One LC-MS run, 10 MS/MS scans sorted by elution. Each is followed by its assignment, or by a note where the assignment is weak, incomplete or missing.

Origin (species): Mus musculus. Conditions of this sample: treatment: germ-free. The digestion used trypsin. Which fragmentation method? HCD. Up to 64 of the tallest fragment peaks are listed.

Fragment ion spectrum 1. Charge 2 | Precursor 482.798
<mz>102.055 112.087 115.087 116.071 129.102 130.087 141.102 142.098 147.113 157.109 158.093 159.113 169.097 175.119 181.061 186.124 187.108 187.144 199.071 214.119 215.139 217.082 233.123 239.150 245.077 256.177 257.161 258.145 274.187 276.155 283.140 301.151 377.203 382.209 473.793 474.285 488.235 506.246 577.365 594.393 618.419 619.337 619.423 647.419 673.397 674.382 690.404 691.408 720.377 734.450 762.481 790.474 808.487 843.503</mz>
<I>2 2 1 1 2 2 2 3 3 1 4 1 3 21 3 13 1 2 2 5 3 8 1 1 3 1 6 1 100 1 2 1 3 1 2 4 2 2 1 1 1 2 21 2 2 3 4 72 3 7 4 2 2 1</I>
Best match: unassigned

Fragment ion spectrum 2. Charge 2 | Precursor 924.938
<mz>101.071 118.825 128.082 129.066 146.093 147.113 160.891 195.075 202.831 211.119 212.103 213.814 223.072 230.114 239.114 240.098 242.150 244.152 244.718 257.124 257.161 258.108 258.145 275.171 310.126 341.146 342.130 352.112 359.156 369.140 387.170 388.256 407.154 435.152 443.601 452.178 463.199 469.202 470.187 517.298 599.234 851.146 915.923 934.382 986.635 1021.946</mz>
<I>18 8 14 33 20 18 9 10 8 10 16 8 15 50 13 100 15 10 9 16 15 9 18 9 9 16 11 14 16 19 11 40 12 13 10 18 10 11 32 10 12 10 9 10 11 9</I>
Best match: unknown

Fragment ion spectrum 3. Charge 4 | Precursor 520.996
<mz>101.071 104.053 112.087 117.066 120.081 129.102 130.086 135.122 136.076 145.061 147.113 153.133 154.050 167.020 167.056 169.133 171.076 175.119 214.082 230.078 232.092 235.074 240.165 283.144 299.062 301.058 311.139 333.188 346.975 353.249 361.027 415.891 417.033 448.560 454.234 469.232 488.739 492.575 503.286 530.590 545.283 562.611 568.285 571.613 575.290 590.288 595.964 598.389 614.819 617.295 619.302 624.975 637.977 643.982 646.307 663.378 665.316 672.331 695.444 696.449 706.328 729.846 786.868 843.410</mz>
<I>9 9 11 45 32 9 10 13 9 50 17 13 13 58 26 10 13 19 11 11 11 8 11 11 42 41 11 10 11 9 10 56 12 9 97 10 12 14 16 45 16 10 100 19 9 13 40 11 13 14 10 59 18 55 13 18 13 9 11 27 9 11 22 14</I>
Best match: SGSM(ox)LNDDRLNRMNQASR
Conf.: firm
Matched intensity: 48%; Organism: Mus musculus; Order not shown by the fragments: N11-R12, N14-Q15, A16-S17
Matched peaks: 101.071 is imm Q, 104.053 is imm M, 112.087 is imm R-NH3, 117.066 is a2, 145.061 is b2, 175.119 is y1, 214.082 is b3-H2O, 230.078 is internal-ND, 232.092 is b3, 235.074 is internal-SM(ox), 333.188 is y3, 415.891 is y10³⁺, 454.234 is y11³⁺, 488.739 is y8²⁺, 492.575 is y12³⁺, 530.590 is y13³⁺, 545.283 is y9²⁺, 568.285 is y14³⁺, 575.290 is y5, 614.819 is y10-NH3²⁺, 617.295 is y15³⁺, 646.307 is y16³⁺, 665.316 is y17³⁺, 672.331 is y11-NH3²⁺, 706.328 is y6, 729.846 is y12-NH3²⁺, 786.868 is y13-NH3²⁺, 843.410 is y14-NH3²⁺

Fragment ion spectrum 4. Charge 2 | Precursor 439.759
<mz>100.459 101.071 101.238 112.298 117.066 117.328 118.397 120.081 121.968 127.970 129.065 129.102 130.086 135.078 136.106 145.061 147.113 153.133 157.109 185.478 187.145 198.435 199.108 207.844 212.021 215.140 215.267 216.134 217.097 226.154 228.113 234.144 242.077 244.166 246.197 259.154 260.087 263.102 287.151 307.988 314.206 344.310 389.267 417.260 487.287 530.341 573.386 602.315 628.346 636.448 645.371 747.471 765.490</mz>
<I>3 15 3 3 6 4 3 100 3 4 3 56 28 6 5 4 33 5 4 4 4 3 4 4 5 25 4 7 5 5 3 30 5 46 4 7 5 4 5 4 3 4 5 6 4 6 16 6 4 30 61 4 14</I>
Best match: RFLLDSK
Conf.: tentative
Matched peaks: 120.081 is imm F, 129.102 is y1-H2O, 130.086 is y1-NH3, 147.113 is y1, 216.134 is y2-H2O, 234.144 is y2, 287.151 is b2-NH3, 389.267 is a3, 417.260 is b3, 530.341 is b4, 628.346 is b5-NH3, 645.371 is b5

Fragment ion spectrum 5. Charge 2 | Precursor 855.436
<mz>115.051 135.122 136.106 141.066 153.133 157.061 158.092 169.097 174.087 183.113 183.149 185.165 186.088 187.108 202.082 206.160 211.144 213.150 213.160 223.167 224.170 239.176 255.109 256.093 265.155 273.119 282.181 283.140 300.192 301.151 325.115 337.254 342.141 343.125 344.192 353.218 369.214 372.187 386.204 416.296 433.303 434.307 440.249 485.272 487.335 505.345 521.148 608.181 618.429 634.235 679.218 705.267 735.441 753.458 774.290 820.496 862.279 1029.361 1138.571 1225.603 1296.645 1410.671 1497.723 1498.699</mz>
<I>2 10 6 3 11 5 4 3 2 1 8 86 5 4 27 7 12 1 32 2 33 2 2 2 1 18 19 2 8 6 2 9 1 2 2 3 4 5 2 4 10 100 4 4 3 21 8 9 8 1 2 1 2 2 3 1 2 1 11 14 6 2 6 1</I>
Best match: no reliable match

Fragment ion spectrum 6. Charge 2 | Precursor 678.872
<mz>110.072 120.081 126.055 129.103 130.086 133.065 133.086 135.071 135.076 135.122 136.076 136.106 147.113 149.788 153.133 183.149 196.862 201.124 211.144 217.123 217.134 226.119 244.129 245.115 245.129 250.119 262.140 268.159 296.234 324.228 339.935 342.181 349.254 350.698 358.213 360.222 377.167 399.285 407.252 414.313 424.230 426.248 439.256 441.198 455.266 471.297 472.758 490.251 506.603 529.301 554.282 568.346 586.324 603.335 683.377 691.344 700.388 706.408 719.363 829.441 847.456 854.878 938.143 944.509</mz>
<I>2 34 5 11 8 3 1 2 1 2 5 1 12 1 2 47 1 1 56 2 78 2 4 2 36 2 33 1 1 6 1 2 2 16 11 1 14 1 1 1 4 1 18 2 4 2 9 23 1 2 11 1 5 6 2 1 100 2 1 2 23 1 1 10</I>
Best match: unassigned

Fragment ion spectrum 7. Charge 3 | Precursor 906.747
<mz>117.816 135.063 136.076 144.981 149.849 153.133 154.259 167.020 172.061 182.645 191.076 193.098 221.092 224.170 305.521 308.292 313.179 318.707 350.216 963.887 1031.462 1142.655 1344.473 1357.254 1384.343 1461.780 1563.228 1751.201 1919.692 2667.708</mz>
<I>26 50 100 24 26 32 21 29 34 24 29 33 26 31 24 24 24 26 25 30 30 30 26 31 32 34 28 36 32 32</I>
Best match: none found

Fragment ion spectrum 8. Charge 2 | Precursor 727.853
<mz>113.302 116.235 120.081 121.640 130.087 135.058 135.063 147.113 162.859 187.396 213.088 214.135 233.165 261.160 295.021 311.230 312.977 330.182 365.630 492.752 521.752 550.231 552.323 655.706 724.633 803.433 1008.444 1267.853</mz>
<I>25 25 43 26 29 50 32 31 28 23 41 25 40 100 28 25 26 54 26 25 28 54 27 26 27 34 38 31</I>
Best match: no confident match

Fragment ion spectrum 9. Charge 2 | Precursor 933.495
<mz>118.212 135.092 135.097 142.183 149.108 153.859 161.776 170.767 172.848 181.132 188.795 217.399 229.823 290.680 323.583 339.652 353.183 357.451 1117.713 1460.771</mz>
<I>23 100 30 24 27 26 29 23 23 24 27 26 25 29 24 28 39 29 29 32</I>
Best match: no reliable match

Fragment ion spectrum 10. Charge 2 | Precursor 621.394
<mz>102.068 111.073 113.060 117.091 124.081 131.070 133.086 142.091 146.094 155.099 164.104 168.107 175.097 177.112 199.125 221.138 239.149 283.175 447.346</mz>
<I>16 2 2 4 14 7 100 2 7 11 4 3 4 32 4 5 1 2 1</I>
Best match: unidentified